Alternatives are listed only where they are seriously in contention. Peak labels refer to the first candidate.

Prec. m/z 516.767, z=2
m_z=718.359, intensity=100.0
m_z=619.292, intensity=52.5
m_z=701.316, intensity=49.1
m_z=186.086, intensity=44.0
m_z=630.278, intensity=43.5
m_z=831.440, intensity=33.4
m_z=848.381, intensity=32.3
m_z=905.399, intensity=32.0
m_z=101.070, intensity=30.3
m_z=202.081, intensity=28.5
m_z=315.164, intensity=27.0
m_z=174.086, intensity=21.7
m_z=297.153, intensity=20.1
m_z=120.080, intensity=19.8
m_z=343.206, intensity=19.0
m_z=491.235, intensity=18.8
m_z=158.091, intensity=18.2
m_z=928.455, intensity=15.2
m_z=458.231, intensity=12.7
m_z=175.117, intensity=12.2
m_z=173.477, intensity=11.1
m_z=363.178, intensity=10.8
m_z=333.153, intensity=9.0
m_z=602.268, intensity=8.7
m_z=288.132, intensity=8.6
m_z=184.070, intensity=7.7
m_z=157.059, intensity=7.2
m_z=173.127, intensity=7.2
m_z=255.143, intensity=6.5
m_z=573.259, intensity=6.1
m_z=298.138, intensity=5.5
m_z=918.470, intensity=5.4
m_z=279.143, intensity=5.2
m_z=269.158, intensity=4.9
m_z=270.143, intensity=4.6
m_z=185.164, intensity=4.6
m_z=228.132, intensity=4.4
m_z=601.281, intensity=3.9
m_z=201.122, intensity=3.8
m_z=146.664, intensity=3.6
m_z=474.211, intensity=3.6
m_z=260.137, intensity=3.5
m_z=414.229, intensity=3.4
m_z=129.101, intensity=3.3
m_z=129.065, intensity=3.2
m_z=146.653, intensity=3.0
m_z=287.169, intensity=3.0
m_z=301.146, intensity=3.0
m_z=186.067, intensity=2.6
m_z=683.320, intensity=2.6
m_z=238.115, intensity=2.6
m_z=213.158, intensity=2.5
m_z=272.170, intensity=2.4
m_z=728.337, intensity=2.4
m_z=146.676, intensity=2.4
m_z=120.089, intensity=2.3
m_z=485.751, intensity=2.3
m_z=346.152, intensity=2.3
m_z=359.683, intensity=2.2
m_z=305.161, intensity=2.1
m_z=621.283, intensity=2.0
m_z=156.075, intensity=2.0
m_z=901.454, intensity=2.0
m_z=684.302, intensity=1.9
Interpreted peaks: y1 +R at 175.117; y3 +GM at 363.178; y4 +Q at 491.235; y5 +Q at 619.292; y6 +V at 718.359; y6++ at 359.683; y7 +I at 831.440; y8 +S at 918.470; b2 +NS at 202.081; b3 +I at 315.164; b4 +V at 414.229; y1-NH3 at 158.091; y3-NH3 at 346.152; y4-NH3 at 474.211; y5-NH3 at 602.268; y8-NH3 at 901.454; b2-H2O at 184.070; b3-H2O at 297.153; b3-NH3 at 298.138; a2 at 174.086; a3 at 287.169; int SI-CO at 173.127; int IV-CO at 185.164; int QG at 186.086; int SI at 201.122; int IV at 213.158; int VQ at 228.132; Q immonium at 101.070
Interpretation: NSIVQQGMR
Estimated probability: 0.99
Alternative assignments: none close
Modified residues: none | Calculated mass: 1031.5182 Da | Bond coverage: 7 of 8 | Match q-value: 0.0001 | Observed mass: 1031.519 Da

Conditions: The sample was obtained from Labeo rohita. Recorded for this sample: material: intestine tissue; treatment: vehicle (PBS injection); time: 48 hours post infection. Protein cleavage by trypsin. Peptides were fragmented with HCD and the spectra were recorded on Orbitrap Fusion.